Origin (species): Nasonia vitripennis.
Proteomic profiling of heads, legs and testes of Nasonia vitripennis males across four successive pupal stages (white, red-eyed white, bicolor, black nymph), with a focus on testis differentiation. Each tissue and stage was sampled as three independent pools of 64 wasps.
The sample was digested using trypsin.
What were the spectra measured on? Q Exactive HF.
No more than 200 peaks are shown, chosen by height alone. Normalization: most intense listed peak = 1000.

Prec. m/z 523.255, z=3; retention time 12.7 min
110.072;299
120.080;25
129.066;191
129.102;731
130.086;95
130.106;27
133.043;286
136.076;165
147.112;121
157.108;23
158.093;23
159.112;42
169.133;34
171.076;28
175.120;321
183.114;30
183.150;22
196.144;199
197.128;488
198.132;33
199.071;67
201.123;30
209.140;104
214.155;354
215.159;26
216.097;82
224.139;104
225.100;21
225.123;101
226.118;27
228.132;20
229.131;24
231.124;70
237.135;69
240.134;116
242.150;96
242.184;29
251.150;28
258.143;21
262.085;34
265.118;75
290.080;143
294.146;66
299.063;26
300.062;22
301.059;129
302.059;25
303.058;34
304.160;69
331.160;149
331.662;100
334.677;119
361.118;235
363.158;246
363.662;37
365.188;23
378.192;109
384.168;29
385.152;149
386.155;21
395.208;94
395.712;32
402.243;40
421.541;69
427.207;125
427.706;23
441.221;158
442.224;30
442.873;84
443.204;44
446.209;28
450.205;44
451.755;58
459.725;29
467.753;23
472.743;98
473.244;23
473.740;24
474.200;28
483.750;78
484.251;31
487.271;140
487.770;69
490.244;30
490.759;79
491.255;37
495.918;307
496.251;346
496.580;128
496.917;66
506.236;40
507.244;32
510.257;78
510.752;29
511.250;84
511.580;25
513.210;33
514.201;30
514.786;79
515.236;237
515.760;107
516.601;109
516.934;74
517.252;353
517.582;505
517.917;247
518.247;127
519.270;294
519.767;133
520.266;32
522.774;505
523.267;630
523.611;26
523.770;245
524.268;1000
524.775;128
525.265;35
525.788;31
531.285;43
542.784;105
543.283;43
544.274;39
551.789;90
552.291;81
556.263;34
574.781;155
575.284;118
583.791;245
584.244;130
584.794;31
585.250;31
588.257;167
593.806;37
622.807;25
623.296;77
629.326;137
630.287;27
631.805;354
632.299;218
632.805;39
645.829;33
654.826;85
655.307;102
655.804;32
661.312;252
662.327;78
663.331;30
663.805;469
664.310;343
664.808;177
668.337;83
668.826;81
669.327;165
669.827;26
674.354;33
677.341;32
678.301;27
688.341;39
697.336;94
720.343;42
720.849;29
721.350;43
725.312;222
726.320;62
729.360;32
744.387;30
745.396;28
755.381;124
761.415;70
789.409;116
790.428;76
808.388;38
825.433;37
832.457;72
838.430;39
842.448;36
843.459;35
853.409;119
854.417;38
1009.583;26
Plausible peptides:
1. QIC[Carbamidomethyl]EAIKHM[Oxidation]HER (near certain)
Elemental formula: C64H106N22O20S2
Theoretical neutral mass: 1566.7395 Da
Share of listed intensity explained: 46%
Bond coverage: 11 of 11
Precursor neutral mass: 1566.743 Da
Residues whose order the peaks leave open: none
Fragment ions:
110.072 Imm-H
133.043 Imm-C(cam)
157.108 y1-H2O
158.093 y1-NH3
175.120 y1
214.155 a2
215.159 a2 M+1
224.139 b2-H2O
225.123 b2-NH3
242.150 b2
304.160 y2
331.160 y5-CH4SO^2
331.662 y5-CH4SO^2 M+1
361.118 internal C[Carbamidomethyl]EA
363.158 y5^2
363.662 y5^2 M+1
384.168 b3-H2O
385.152 b3-NH3
386.155 b3-NH3 M+1
395.208 y6-CH4SO^2
395.712 y6-CH4SO^2 M+1
427.207 y6^2
427.706 y6^2 M+1
441.221 y3
442.224 y3 M+1
442.873 y10^3
443.204 y10^3 M+1
451.755 y7-CH4SO^2
474.200 internal IC[Carbamidomethyl]EA
483.750 y7^2
484.251 y7^2 M+1
487.271 y8-CH4SO^2
487.770 y8-CH4SO^2 M+1
490.759 b8^2
510.257 y8-H2O^2
510.752 y8-NH3^2
513.210 b4-H2O
514.201 b4-NH3
517.252 p-H2O^3
517.582 p-NH3^3
517.917 p-NH3^3 M+1
518.247 p-NH3^3 M+2
519.270 y8^2
519.767 y8^2 M+1
520.266 y8^2 M+2
551.789 y9-CH4SO^2
552.291 y9-CH4SO^2 M+1
574.781 y9-H2O^2
575.284 y9-H2O^2 M+1
583.791 y9^2
584.244 b5-H2O
585.250 b5-H2O M+1
588.257 y4
631.805 y10-CH4SO^2
661.312 y5-CH4SO
663.805 y10^2
664.310 y10^2 M+1
664.808 y10^2 M+2
697.336 b6-H2O
720.343 y11^2
720.849 y11^2 M+1
721.350 y11^2 M+2
725.312 y5
726.320 y5 M+1
789.409 y6-CH4SO
825.433 b7-H2O
853.409 y6
854.417 y6 M+1